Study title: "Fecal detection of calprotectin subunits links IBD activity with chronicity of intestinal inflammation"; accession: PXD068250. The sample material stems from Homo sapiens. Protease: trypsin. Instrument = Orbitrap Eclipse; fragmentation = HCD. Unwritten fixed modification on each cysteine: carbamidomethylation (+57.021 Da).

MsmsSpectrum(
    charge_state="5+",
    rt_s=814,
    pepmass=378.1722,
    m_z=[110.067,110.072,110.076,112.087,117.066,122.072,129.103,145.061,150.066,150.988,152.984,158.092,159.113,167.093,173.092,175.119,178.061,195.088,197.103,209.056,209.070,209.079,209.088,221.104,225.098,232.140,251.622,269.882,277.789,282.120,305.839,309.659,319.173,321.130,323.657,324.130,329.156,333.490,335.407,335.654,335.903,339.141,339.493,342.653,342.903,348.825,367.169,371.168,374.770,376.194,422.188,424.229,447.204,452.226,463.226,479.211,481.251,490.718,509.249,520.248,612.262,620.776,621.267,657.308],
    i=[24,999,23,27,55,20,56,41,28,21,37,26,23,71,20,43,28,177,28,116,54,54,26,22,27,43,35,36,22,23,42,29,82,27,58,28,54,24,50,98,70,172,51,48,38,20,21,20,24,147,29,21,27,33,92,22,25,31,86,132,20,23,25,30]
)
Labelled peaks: 110.072 imm. H, 195.088 b2, 339.141 b4, 376.194 y4, 520.248 y6, 463.226 y5, 509.249 b6, 319.173 y3, 167.093 a2, 323.657 b7++, 117.066 int GS-CO, 329.156 y7++, 175.119 y1, 232.140 y2, 145.061 int GS, 251.622 y6-H2O++, 452.226 b5, 490.718 y10++, 657.308 y7, 422.188 y9++, 197.103 int HS-CO, 324.130 int HGQ[+0.9840], 225.098 int HS, 112.087 imm. R-NH3, 321.130 b4-H2O, 158.092 y1-NH3, 481.251 a6, 621.267 y13++, 374.770 precursor-NH3^5, 282.120 b3, 479.211 y15+++, 424.229 a5, 367.169 b8++, 348.825 b11+++, 612.262 y13-H2O++
ID: HGSGLGHSSSHGQ[+0.9840]HGSGSGR
Estimated confidence: 95%
PTMs: deamidation on Q13
Elemental formula: C73H111N31O29
Calculated mass: 1885.8164 Da
Explained intensity: 71%
Bond coverage: 16 of 19
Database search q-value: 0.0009
Order not fixed by the main ion series: H1-G2, G12-Q13